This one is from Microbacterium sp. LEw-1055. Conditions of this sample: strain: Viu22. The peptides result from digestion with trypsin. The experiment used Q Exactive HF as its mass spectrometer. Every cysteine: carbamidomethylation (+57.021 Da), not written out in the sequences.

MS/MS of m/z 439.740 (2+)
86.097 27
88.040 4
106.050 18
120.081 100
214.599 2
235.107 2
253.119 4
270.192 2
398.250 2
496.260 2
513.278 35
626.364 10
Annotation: 86.097: L/I immonium, 88.040: y1-H2O, 106.050: y1, 120.081: F immonium, 235.107: y2-H2O, 253.119: y2, 270.192: b2, 398.250: b3, 496.260: b4-NH3, 513.278: b4, 626.364: b5
Candidate: RLQDLFS, 99%
Calculated mass: 877.4658 Da
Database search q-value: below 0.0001
Precursor neutral mass: 877.465 Da
Order not shown by the fragments: R1-L2